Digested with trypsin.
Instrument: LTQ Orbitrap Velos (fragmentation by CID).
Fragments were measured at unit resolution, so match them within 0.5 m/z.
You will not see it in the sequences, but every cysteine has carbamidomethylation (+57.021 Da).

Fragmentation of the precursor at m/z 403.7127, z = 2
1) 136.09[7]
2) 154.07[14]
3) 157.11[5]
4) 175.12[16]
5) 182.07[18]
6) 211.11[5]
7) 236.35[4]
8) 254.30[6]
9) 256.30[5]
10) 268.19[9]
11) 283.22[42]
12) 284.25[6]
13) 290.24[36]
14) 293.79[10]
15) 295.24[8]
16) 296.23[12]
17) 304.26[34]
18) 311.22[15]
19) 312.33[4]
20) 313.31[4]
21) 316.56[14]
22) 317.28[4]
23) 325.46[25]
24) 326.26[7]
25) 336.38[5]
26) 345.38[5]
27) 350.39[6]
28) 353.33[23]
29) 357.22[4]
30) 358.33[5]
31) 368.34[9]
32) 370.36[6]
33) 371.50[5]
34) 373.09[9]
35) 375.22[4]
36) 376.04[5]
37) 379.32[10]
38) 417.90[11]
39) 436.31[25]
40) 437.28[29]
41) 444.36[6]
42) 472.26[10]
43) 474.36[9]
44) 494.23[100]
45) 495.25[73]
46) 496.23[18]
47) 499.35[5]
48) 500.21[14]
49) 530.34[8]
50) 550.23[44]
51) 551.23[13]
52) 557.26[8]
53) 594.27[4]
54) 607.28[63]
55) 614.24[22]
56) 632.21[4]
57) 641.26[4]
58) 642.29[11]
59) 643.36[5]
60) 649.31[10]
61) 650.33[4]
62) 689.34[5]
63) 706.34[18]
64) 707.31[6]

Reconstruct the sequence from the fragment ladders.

Neutral precursor mass: 805.411 Da, from m/z 403.7127 at charge 2+.

Beginning at water plus a proton (19.018), read the y ions from the C-terminus:
y1 175.12: +156.10 = R
y2 290.24: +115.12 = D
y3 437.28: +147.04 = F
y4 494.23: +56.95 = G
y5 607.28: +113.05 = L/I
Gap between the last y ion and the whole peptide (MH+): 199.14 = a gap (could be A + K/Q, in either order)

b series, reading in from the N-terminus, initial value a proton (1.007):
b ion 313.31: +312.30 = a mass that would fit R + R
b ion 370.36: +57.05 = G
b ion 632.21: +261.85 = a gap (could be D + F, or D + M(+15.99), or M + M, or V + Y, in either order)
MH+ minus water minus the last b ion: 156.20 = R

Sequence with mass gaps: <gap 199.14>LGFDR. L is written for L/I.

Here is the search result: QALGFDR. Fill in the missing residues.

QA weighs 199.096, for the gap of 199.14.
Whole peptide: calculated 805.408 Da, measured 805.411.

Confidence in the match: almost certain
What each peak is:
ion	m/z
y(4)	494.23
y(5)	607.28
y(2)	290.24
y(5)^2	304.26
y(3)	437.28
b(6)-18	614.24
b(2)-18	182.07
y(1)	175.12
b(5)-17	500.21
b(3)-17	296.23
b(3)-18 or y(5)-18^2	295.24
b(4)	370.36
y(1)-18	157.11
b(5)-18	499.35
b(6)	632.21
b(3)	313.31